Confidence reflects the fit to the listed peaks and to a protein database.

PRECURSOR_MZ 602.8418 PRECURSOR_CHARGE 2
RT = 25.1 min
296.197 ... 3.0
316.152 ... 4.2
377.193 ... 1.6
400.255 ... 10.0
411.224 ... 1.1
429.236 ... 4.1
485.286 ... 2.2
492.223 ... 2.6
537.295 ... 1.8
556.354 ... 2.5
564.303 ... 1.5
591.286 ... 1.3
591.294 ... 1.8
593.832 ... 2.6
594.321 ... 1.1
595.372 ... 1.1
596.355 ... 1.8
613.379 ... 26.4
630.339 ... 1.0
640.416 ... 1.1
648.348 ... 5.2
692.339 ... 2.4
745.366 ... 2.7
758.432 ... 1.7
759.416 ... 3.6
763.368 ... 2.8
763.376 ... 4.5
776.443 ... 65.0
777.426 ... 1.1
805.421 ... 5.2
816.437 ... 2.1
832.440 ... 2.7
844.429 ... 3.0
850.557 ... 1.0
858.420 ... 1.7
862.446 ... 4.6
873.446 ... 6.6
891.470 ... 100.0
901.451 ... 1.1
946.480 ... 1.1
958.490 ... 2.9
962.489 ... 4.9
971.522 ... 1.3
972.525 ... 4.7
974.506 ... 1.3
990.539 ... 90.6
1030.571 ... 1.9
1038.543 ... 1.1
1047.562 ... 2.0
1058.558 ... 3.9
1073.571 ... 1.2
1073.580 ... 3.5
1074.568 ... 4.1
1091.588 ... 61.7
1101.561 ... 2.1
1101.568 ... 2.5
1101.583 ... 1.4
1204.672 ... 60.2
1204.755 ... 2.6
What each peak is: 400.255 is y4, 556.354 is y5 +R, 613.379 is y6 +G, 776.443 is y7 +Y, 891.470 is y8 +D, 990.539 is y9 +V, 1091.588 is y10 +T, 429.236 is b4, 805.421 is b7 +YGR, 1058.558 is b10 +PGV, 596.355 is y6-NH3, 759.416 is y7-NH3, 972.525 is y9-H2O, 1073.571 is y10-H2O, 1074.568 is y10-NH3, 537.295 is y10-H2O(2+), 296.197 is b3-H2O, 411.224 is b4-H2O, 777.426 is a7, 1030.571 is a10, 593.832 is prec-H2O(2+), 594.321 is prec-NH3(2+), 1204.672 is prec, 316.152 is int. TVD, 377.193 is int. YGR, 492.223 is int. DYGR
Candidates:
- ITVDYGRPGVK: near certain
Modifications: none | Monoisotopic mass: 1203.6612 Da | Mass error: +6.5 ppm | Backbone bonds with an ion: 8 of 10 | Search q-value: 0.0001 | From protein: DUF2911 domain-containing protein (D1632_09530, A0A3M7LCW6) | Protein positions: 41-51 | Species: Chryseobacterium nematophagum | Order not fixed by the main ion series: P8-V10

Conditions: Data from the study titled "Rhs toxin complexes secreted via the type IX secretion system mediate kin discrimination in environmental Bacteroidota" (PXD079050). Organism(s): Chryseobacterium nematophagum. Proteins were digested with trypsin. Instrument: timsTOF HT.